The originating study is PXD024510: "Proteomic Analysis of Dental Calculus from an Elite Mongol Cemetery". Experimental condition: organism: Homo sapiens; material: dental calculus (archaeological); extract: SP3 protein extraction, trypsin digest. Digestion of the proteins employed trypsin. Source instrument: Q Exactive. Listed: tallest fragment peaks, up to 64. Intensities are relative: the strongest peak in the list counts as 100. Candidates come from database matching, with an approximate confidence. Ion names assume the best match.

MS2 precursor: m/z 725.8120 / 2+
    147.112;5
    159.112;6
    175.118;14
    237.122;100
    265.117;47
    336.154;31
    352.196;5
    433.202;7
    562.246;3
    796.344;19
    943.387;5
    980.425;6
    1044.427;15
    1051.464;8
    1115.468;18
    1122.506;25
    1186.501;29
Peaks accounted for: y3 at 433.20 | y4 at 562.25 | y6 at 796.34 | y7 at 943.39 | y8 at 1044.43 | y9 at 1115.47 | y10 at 1186.50 | b2 at 265.12 | b3 at 336.15 | y8-CH4SO at 980.43 | y9-CH4SO at 1051.46 | y10-CH4SO at 1122.51 | a2 at 237.12
ID: TYAATM[+15.9949]SFQ[+0.9840]REE
Certainty: 98%
Modifications: oxidation on M6 and deamidation on Q9; Elemental formula: C61H91N15O24S; Calculated mass: 1449.6082 Da; Share of listed intensity explained: 91%; Bond coverage: 7 of 11; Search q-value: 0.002; Observed mass: 1449.609 Da; Stretches of unproven order: T1-Y2, S7-F8, R10-E12